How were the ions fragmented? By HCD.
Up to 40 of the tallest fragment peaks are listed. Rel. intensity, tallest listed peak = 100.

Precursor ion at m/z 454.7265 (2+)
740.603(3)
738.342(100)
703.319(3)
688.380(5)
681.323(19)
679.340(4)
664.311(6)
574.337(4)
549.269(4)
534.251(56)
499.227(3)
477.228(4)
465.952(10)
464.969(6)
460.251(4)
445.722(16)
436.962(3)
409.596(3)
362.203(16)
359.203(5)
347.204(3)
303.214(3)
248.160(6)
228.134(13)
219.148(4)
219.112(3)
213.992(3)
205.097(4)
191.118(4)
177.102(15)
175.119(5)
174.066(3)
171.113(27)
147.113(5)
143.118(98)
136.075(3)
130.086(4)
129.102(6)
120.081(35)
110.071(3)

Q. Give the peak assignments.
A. 147.113 -> y1 +K, 248.160 -> y2 +T, 362.203 -> y3 +N, 477.228 -> y4 +D, 534.251 -> y5 +G, 681.323 -> y6 +F, 738.342 -> y7 +G, 171.113 -> b2 +GL, 228.134 -> b3 +G, 129.102 -> y1-H2O, 130.086 -> y1-NH3, 143.118 -> a2, 445.722 -> p-H2O++, 177.102 -> int. GF-CO, 205.097 -> int. GF, 120.081 -> immonium F

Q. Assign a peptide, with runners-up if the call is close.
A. GLGFGDNTK, 0.99

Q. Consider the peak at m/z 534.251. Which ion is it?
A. Peak at m/z 534.251, assigned y5: the last 5 residues (GDNTK), charge 1+.

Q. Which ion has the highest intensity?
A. m/z 738.342 is due to y7, that is, the last 7 residues (GFGDNTK), charge 1+.

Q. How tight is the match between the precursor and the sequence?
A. Taking 454.7272 as the calculated m/z, the error equals -1.6 ppm.

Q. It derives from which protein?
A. Glycerol-3-phosphate dehydrogenase [NAD(+)], cytoplasmic (GPD1, P21695), residues 216 to 224.